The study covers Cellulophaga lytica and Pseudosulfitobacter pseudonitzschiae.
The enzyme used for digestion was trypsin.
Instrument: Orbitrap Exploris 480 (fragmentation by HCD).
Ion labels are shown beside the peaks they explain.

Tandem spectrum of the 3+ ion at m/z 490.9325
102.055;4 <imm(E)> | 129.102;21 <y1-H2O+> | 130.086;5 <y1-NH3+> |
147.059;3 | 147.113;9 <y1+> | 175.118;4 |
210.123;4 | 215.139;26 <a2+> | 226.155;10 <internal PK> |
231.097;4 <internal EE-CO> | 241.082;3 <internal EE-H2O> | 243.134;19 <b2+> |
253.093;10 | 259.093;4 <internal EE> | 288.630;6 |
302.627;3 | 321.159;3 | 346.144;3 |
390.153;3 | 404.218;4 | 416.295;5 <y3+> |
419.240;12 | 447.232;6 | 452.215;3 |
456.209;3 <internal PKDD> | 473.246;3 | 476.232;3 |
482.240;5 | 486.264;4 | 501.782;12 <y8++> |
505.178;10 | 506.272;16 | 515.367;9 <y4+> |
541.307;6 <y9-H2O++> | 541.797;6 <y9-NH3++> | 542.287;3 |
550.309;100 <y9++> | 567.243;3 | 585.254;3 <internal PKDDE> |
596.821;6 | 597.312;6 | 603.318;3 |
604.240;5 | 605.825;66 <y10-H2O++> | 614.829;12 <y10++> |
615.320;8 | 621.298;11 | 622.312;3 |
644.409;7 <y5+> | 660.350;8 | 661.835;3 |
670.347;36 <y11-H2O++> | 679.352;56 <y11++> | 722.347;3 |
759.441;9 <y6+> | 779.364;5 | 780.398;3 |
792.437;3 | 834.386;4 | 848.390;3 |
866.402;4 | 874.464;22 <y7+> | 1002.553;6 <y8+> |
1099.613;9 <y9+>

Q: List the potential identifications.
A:
* IEEPKDDEVRIK, almost certain, 99%

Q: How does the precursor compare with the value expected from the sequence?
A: m/z calculated: 490.9315. Resulting error: +2.1 ppm.

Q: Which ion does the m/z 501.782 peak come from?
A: m/z 501.782 is labelled y8++, which refers to the last 8 residues (KDDEVRIK), charge 2+.